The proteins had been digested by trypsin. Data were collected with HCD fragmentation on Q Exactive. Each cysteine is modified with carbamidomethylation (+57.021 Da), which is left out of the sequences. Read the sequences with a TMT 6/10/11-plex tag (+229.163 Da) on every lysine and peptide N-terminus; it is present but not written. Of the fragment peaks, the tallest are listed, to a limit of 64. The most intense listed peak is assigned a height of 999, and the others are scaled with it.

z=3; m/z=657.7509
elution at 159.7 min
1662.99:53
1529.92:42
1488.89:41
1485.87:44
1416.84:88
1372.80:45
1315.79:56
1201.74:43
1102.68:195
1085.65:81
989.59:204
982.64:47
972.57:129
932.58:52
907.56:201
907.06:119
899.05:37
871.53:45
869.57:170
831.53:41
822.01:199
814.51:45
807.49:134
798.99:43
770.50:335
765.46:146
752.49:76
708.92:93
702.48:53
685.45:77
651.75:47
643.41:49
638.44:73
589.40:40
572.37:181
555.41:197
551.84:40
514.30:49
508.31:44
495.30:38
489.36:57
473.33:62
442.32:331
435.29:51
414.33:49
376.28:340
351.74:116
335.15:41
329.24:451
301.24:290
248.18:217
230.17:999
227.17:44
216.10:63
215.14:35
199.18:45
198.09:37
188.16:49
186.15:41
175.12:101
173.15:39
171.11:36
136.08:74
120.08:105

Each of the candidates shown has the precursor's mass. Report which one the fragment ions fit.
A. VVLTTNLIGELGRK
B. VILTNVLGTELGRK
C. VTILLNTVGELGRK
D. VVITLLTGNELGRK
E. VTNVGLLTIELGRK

Candidate B.

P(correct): 99%
Explained peaks: 230.17 (whole tag) | 329.24 (b1) | 376.28 (y1) | 770.50 (b5) | 442.32 (b2) | 301.24 (a1) | 989.59 (y7) | 822.01 (y13++) | 555.41 (b3) | 1102.68 (y8) | 572.37 (y3-NH3) | 869.57 (b6) | 765.46 (y12++) | 972.57 (y7-NH3) | 351.74 (y4++) | 708.92 (y11++) | 1416.84 (y11) | 1085.65 (y8-NH3) | 685.45 (y4-NH3) | 752.49 (b5-H2O) | 638.44 (b4-H2O) | 216.10 (int TN) | 1315.79 (y10) | 702.48 (y4) | 932.58 (y6) | 414.33 (a2) | 651.75 (precursor-H2O+++) | 199.18 (int IL-CO) | 227.17 (int IL) | 1201.74 (y9) | 1529.92 (y12) | 831.53 (y5) | 551.84 (y8++) | 589.40 (y3) | 495.30 (y7++) | 198.09 (int TN-H2O) | 171.11 (int LG) | 215.14 (int LT)